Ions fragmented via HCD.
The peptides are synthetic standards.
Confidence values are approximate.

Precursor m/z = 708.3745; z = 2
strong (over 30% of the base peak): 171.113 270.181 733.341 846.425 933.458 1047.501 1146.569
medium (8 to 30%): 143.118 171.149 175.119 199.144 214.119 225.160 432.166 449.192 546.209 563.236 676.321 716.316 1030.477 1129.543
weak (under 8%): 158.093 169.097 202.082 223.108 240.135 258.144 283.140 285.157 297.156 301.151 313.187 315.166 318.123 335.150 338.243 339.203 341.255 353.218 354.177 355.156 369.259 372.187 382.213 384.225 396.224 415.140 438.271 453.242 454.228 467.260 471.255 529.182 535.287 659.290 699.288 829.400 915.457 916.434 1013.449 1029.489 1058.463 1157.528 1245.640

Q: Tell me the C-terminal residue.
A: Residue: arginine (R).

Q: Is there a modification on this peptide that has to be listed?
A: Yes, the peptide has carbamidomethylation on C12.

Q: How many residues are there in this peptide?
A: Residue count: 13.

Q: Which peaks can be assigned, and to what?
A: 143.118 is a2, 158.093 is y1-NH3, 171.113 is b2, 171.149 is internal VV-CO, 175.119 is y1, 199.144 is internal VV, 202.082 is internal NS, 214.119 is internal VN, 240.135 is internal SLG-H2O, 258.144 is internal SLG, 270.181 is b3, 283.140 is internal VNS-H2O, 285.157 is internal GLN, 297.156 is internal NSL-H2O, 301.151 is internal VNS, 313.187 is internal VVN, 315.166 is internal NSL, 318.123 is y2-NH3, 335.150 is y2, 372.187 is internal NSLG, 384.225 is internal AVVN, 432.166 is y3-NH3, 449.192 is y3, 546.209 is y4-NH3, 563.236 is y4, 659.290 is y5-NH3, 676.321 is y5, 716.316 is y6-NH3, 733.341 is y6, 829.400 is y7-NH3, 846.425 is y7, 916.434 is y8-NH3, 933.458 is y8, 1029.489 is y9-H2O, 1030.477 is y9-NH3, 1047.501 is y9, 1129.543 is y10-NH3, 1146.569 is y10, 1245.640 is y11

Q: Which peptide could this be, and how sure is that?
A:
* VAVVNSLGLNNC(+57.02)R | 99%

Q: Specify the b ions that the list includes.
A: b2 and b3.